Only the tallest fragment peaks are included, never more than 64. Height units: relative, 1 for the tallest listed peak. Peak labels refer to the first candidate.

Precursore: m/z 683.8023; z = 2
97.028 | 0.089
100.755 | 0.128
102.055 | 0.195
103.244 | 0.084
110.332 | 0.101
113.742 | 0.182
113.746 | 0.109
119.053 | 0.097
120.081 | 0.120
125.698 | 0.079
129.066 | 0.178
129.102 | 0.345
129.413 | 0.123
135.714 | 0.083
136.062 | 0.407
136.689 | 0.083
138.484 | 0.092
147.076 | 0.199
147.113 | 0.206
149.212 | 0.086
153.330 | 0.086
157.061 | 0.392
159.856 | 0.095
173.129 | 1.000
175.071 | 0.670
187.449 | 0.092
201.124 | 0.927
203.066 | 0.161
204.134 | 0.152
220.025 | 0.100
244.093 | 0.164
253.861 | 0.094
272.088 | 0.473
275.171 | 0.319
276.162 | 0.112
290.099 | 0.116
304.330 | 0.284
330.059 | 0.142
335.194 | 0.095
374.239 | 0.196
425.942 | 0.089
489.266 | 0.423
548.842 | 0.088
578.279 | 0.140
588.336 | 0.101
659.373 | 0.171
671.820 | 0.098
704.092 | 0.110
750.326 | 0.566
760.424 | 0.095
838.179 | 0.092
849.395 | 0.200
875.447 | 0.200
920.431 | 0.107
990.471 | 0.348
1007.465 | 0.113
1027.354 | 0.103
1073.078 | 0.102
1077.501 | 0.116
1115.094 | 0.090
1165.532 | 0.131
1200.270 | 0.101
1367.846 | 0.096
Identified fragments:
ion	m/z
y1	147.113
y2	204.134
y3	275.171
y4	374.239
y5	489.266
y6	588.336
y7	659.373
y8	760.424
y9	875.447
y10	990.471
y11	1077.501
b2	175.071
b3	290.099
y1-H2O	129.102
b2-H2O	157.061
b3-H2O	272.088
a2	147.076
Rank 1: SSDSDDTAVDVAGK (high, 99%)
Explained intensity: 37% | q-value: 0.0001 | Order not shown by the fragments: none

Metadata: Proteins were subjected to digestion with trypsin. Analysis was carried out on Q Exactive.